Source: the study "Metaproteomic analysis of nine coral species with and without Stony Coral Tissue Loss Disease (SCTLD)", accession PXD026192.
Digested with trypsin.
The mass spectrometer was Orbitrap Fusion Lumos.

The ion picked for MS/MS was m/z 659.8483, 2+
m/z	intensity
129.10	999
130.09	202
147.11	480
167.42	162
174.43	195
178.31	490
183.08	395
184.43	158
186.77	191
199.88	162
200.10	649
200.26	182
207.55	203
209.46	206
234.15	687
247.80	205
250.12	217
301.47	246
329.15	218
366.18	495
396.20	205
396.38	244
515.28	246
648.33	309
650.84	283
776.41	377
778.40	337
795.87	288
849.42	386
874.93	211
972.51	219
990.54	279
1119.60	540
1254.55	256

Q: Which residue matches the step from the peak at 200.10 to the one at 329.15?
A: The difference is 129.05, which corresponds to glutamate (E), residue mass 129.04.

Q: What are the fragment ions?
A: 129.10 y1-H2O; 130.09 y1-NH3; 147.11 y1; 183.08 b2-NH3; 200.10 b2; 234.15 y2; 329.15 b3; 515.28 y5-H2O; 648.33 y6; 650.84 prec-H2O++; 776.41 y7; 990.54 y9; 1119.60 y10

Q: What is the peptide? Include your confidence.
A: AQETLKN(deam)DALSK (probable, 95%)

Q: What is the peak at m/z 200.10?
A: The ion at m/z 200.10 is b2, corresponding to the first 2 residues (AQ), charge 1+.

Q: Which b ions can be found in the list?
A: b2 and b3.

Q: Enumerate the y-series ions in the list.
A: y1, y2, y6, y7, y9 and y10.

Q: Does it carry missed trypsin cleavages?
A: The enzyme failed to cut after K6, giving a count of 1.